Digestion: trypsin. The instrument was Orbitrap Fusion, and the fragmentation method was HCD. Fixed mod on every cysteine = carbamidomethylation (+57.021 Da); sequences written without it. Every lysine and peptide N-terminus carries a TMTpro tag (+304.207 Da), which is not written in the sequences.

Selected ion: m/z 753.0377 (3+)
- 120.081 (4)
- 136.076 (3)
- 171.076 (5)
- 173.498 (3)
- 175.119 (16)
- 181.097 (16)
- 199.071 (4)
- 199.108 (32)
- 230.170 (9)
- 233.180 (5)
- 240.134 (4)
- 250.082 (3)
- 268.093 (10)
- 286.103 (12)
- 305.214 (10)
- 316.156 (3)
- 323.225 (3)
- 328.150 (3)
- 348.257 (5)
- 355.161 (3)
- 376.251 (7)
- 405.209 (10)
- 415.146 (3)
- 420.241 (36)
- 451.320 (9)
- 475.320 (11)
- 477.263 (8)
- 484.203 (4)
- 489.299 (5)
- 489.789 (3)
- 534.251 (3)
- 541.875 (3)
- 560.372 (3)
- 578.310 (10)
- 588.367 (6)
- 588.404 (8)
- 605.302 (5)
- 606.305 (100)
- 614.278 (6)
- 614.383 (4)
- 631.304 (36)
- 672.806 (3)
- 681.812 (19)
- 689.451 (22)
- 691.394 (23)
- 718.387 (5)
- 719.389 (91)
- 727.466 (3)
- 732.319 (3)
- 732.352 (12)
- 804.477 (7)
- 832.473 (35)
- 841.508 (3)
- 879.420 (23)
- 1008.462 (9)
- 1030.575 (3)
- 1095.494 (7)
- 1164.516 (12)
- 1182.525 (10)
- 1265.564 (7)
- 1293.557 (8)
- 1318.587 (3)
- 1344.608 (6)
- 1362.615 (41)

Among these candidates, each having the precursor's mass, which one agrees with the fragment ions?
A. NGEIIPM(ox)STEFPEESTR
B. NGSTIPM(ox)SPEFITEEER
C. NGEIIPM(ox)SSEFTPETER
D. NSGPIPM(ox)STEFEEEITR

Choice C (NGEIIPM(ox)SSEFTPETER). For the b and y ions, the match counts are 3 for A, 1 for B, 10 for C and 1 for D.

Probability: 99%
Marked peaks: 1362.62 [y12-CH4SO], 631.30 [y5], 879.42 [y7], 175.12 [y1], 732.35 [y6], 1164.52 [y10-H2O], 305.21 [tag ion], 1182.53 [y10], 405.21 [y3], 1008.46 [y8], 1265.56 [y11-CH4SO], 1095.49 [y9], 614.28 [y5-NH3], 120.08 [immonium F], 534.25 [y4], 316.16 [y5++]